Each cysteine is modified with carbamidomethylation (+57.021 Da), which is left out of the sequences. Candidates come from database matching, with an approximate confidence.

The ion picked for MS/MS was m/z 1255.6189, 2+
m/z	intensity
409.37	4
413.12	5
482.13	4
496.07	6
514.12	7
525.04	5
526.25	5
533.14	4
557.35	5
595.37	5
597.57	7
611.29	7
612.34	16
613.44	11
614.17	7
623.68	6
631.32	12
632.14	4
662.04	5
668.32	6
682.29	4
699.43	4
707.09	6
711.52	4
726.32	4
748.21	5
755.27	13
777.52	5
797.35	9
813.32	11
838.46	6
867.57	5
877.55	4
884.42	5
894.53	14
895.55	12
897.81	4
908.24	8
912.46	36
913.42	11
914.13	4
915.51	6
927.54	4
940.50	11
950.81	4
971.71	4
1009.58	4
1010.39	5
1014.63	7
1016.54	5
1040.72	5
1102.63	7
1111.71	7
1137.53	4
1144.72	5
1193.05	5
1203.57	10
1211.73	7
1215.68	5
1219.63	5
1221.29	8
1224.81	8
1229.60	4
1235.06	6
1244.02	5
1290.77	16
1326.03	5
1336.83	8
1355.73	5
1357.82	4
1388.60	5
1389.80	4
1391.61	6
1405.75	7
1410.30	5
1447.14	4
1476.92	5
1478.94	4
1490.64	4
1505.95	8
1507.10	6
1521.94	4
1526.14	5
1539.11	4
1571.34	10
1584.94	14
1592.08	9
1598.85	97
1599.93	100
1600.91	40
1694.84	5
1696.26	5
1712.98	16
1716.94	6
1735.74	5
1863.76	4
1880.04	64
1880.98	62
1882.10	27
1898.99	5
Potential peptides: {"MLATDVPAIPLWTSSTAYGWSDK": "90%"}
Elemental formula: C115H172N26O35S | Mass error: +1.3 ppm | Matched intensity: 48% | Cleavages seen: 7 of 22 | Measured neutral mass: 2509.223 Da | Order not fixed by the main ion series: M1-V6, P7-I9, W12-S14, T16-A17, Y18-K23
Assignments:
m/z 755.27: y6
m/z 927.54: y8
m/z 1014.63: y9
m/z 1388.60: y12
m/z 1598.85: y14
m/z 1880.04: y17
m/z 940.50: y17++
m/z 631.32: b6
m/z 912.46: b9
m/z 1009.58: b10
m/z 1694.84: y15-NH3
m/z 514.12: b5-H2O
m/z 894.53: b9-H2O
m/z 1290.77: b12-H2O
m/z 1391.61: b13-H2O
m/z 884.42: a9
m/z 632.14: b6 M+1
m/z 913.42: b9 M+1
m/z 1389.80: y12 M+1
m/z 1599.93: y14 M+1
m/z 1880.98: y17 M+1

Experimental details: The sample was prepared from Cutibacterium granulosum DSM 20700. Proteolytic enzyme: trypsin. Acquisition details: instrument Orbitrap Fusion Lumos, fragmentation CID. Low-resolution MS/MS; allow 0.5 m/z on fragment masses.